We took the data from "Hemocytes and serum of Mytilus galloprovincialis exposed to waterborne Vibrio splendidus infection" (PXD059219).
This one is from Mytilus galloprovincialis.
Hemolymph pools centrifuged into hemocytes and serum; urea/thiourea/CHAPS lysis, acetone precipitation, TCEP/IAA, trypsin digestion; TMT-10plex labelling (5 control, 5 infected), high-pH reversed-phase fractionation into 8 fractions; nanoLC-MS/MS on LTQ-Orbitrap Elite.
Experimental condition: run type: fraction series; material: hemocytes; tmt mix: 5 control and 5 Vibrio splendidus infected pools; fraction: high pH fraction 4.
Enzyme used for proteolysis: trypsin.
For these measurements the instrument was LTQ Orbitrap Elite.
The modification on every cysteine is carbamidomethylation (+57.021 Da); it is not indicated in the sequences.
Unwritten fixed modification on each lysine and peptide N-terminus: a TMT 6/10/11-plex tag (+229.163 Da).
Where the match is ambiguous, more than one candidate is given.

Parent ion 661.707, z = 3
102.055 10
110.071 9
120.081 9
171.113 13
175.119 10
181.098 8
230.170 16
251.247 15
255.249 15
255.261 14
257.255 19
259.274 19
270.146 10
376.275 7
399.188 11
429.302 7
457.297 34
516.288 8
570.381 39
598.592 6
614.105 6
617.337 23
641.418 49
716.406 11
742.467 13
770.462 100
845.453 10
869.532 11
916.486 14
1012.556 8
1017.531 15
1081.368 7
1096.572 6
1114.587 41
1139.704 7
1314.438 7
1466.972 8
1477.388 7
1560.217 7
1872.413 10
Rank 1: GAVLAEVPTAEVTGQVGR
Reliability: 99%
Next best: none
Chemical formula: C83[13C]4H148N23[15N]O28
Theoretical neutral mass: 1982.0999 Da
Protein's organism: Mytilus galloprovincialis
Precursor neutral mass: 1982.099 Da
Identified fragments: {"y1": 175.119, "y5": 516.288, "y6": 617.337, "y7": 716.406, "y8": 845.453, "y9": 916.486, "y10": 1017.531, "y11": 1114.587, "b3": 457.297, "b4": 570.381, "b5": 641.418, "b6": 770.462, "b7": 869.532, "y11-18": 1096.572, "a3": 429.302, "a6": 742.467, "int. AV": 171.113, "int. PTA": 270.146, "int. PTAE": 399.188, "immonium E": 102.055, "whole tag": 230.170}